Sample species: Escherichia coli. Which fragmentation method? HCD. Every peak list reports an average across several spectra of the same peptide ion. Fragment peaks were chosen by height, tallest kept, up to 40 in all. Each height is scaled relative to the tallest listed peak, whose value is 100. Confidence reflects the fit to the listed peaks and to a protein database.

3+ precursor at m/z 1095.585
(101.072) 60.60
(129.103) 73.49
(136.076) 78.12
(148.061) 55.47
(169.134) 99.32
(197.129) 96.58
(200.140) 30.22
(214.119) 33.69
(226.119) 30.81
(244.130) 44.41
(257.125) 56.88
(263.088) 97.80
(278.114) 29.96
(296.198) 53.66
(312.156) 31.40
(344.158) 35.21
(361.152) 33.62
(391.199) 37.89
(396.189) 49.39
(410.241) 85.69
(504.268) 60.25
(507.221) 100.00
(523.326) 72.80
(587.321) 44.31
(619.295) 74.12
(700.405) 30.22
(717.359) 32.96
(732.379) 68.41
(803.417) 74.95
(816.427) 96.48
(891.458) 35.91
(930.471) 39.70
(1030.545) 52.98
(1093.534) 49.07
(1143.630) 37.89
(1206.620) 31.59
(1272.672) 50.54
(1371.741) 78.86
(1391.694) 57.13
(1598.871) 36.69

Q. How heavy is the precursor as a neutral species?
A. A neutral mass of 3283.733 Da follows from (m/z − 1.00728) × 3.

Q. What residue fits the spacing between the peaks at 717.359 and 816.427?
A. The match is valine (V): gap 99.068, residue mass 99.068.

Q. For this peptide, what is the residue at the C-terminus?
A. Glutamate, E.

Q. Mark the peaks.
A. 148.061 y1, 263.088 y2, 504.268 y4, 619.295 y5, 732.379 y6, 803.417 y7, 1030.545 y9, 1143.630 y10, 1272.672 y11, 1371.741 y12, 1598.871 y14, 507.221 b4, 717.359 b6, 816.427 b7, 930.471 b8, 1093.534 b9, 1206.620 b10, 1391.694 b12, 361.152 b3-H2O, 169.134 internal-PV-CO, 197.129 internal-PV, 214.119 internal-VN, 226.119 internal-QP, 244.130 internal-DK, 257.125 internal-QQ, 278.114 internal-NY, 296.198 internal-PVV, 344.158 internal-SQQ, 391.199 internal-NYI, 410.241 internal-PVVN, 523.326 internal-PVVNI, 587.321 internal-PLVNY, 700.405 internal-PLVNYI, 101.072 imm Q, 136.076 imm Y

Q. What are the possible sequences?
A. YSQQPLVNYIGQPVVNIVELNLALDKLDE
Reliability: 99%
Other candidates: none